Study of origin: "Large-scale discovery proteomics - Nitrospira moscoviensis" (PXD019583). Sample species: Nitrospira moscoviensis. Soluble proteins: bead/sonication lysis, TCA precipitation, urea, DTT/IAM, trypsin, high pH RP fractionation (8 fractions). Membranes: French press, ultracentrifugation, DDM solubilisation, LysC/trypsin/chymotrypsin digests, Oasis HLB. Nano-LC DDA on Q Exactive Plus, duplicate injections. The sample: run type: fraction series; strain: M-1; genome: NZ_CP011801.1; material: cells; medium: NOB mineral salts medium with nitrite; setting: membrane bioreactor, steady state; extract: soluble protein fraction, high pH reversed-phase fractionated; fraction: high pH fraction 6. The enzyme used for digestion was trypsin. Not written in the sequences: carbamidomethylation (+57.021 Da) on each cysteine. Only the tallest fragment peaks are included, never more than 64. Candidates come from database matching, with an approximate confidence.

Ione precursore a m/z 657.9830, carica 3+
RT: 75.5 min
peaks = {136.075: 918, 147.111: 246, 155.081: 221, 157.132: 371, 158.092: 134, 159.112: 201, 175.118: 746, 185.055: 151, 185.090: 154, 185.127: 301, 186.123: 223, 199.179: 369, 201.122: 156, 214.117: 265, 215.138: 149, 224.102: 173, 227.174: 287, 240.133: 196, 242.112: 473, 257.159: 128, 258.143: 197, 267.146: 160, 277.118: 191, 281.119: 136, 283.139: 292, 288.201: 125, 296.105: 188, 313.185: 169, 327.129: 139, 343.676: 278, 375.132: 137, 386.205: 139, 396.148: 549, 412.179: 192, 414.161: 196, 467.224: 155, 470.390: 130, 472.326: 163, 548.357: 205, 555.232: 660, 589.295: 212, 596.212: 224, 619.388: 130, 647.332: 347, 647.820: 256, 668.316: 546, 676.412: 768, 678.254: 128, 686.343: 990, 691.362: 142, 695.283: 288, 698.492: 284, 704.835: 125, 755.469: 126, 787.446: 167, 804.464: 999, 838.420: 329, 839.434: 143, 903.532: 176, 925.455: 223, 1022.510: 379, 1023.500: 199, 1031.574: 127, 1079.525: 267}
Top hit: CYNSAVVVGPSGLLGCYR, 99%
Modified residues: only the fixed ones | Calculated monoisotopic mass: 1970.9343 Da | Protein match: Putative N-carbamoyl-D-amino acid hydrolase (NITMOv2_3595, A0A0K2GHA1) | Residues: 91-108 | Neutral mass: 1970.927 Da
Annotation: imm Y 136.075, y1-NH3 158.092, y1 175.118, internal-GPS-H2O 224.102, internal-SAV-H2O 240.133, internal-GPS 242.112, internal-SAV 258.143, a2 296.105, y4 555.232, b5 596.212, y5 668.316, b6-NH3 678.254, b6 695.283, y7 838.420, y8 925.455, y9 1022.510, y10 1079.525